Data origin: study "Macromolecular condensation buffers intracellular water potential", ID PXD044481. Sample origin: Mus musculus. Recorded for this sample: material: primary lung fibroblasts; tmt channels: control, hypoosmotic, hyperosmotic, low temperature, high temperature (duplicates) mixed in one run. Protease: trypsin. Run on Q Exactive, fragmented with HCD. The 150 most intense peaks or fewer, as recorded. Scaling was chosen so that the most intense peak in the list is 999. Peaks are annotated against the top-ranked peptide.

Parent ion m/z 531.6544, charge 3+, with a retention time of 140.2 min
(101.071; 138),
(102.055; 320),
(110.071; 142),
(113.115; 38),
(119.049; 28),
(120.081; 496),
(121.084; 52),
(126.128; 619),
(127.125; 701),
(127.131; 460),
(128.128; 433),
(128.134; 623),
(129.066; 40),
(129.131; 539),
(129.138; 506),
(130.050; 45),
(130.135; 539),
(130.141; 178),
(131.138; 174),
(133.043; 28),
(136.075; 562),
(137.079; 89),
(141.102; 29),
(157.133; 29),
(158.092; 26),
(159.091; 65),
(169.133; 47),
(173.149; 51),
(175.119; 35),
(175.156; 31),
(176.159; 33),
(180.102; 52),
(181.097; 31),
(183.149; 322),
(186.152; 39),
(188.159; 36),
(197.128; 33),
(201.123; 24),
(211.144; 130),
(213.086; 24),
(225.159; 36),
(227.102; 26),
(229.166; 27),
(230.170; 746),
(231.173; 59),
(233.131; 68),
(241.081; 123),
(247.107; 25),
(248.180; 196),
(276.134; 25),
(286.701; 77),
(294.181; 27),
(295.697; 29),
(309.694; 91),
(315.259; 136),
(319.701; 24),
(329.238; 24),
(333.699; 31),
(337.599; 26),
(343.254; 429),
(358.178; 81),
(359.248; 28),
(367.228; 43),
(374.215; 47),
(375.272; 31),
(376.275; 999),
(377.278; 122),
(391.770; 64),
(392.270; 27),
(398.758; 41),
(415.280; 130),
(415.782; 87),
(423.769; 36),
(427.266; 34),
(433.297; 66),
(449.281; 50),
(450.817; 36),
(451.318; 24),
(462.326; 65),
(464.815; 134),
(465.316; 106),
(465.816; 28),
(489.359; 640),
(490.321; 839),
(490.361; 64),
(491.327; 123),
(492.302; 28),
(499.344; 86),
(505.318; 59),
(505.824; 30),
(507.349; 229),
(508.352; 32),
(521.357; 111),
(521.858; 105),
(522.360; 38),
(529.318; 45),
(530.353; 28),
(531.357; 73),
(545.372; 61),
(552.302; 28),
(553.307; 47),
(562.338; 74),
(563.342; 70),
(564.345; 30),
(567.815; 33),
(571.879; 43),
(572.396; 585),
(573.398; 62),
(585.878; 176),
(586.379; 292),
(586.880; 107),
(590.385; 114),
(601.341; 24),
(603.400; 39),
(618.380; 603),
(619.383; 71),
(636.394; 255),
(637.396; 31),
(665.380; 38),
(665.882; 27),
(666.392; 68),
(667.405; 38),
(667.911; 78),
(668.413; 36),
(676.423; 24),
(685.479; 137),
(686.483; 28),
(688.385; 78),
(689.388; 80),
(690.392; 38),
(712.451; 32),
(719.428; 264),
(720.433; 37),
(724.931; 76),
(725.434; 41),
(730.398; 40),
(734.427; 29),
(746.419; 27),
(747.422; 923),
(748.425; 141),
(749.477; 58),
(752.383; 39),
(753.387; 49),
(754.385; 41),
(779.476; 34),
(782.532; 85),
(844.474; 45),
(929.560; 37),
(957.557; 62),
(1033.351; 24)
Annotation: y1 = 376.275; y2 = 489.359; y3 = 636.394; y4 = 749.477; y5^2 = 423.769; b1 = 343.254; b2 = 490.321; b3 = 618.380; b4 = 747.422; b5 = 844.474; b6 = 957.557; y1-NH3 = 359.248; y3-CH4SO = 572.396; y4-CH4SO = 685.479; y5-CH4SO = 782.532; y5-CH4SO^2 = 391.770; b4-NH3 = 730.398; a1 = 315.259; a2 = 462.326; a3 = 590.385; a4 = 719.428; a6 = 929.560; int PL-CO = 183.149; int PL = 211.144; int EP = 227.102; int FQ = 276.134; int PLM[Oxidation] = 358.178; imm(Q) = 101.071; imm(E) = 102.055; imm(F) = 120.081; cleaved tag = 230.170; reporter ion = 126.128; reporter ion = 127.125; reporter ion = 127.131; reporter ion = 128.128; reporter ion = 128.134; reporter ion = 129.131; reporter ion = 129.138; reporter ion = 130.135; reporter ion = 130.141; reporter ion = 131.138; imm(F)+i = 121.084; cleaved tag+i = 231.173; y1+i = 377.278; y5-CH4SO^2+i = 392.270; y2+i = 490.361; b2+i = 491.327; y3-CH4SO+i = 573.398; b3+i = 619.383; y3+i = 637.396; y4-CH4SO+i = 686.483; a4+i = 720.433; b4+i = 748.425
Proposed peptide: [TMT6plex]-LFQEPLM[Oxidation]LK[TMT6plex] [99%]
Molecular formula: C69[13C]8H127N13[15N]2O18S | Calculated mass: 1591.9413 Da | Mass error: +0.0 ppm | Share of listed intensity explained: 70% | Bonds covered: 8 of 8 | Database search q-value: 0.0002 | From protein: Procathepsin L (Ctsl, P06797) | Species: Mus musculus | Neutral mass: 1591.941 Da | Residues the ladder does not order: none